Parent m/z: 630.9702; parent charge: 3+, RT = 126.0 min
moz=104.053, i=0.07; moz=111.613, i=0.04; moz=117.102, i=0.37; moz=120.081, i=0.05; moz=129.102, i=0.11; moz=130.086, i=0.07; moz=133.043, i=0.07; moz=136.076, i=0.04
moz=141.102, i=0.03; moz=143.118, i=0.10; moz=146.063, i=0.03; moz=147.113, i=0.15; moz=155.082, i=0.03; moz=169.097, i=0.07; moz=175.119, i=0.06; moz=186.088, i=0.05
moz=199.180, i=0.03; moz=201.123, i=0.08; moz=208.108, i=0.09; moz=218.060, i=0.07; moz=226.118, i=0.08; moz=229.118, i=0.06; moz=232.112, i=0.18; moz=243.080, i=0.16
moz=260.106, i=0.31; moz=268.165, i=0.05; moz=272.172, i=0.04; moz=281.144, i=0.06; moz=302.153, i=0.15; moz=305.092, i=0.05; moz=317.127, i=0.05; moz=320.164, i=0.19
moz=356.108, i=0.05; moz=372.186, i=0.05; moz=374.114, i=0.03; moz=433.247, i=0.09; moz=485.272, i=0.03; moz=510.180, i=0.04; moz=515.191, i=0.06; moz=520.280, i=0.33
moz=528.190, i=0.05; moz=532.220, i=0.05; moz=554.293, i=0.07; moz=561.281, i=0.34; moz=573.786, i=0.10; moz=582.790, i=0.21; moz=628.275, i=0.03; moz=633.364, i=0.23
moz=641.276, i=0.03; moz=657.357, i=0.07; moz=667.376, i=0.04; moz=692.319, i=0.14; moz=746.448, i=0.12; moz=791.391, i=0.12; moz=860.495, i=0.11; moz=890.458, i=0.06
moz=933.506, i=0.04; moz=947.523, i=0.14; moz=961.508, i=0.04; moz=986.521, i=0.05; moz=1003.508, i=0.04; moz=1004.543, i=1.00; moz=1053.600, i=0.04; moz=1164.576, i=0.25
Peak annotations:
175.119,y1 +R
561.281,y5
281.144,y5 2+
692.319,y6 +M
791.391,y7 +V
890.458,y8 +V
356.108,b3-H2O
528.190,b5-H2O
641.276,b6-H2O
104.053,imm M
Peptide call: EEDATLSSPAVVMPTMGR
Confidence in the match: 0.90
Modifications: none
Chemical formula: C78H131N21O29S2
Precursor error: +1.3 ppm
Matched intensity: 14%
Bonds covered: 5 of 17
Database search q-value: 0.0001
From protein: Methylmalonate-semialdehyde/malonate-semialdehyde dehydrogenase [acylating], mitochondrial (ALDH6A1, Q02252)
Residues: 518-535
Species: Homo sapiens
Neutral mass: 1889.889 Da

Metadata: The sample was sourced from Homo sapiens. Non-targeted proteomics of post-mortem brain tissue from Parkinson's disease patients with a GBA1 mutation, idiopathic Parkinson's disease patients and matched controls. The study asks how protein levels and pathways differ between these groups across five brain regions. The sample: material: brain tissue; clinical group: control. Proteins were subjected to digestion with trypsin. Spectra were acquired by HCD fragmentation; the instrument was Q Exactive HF.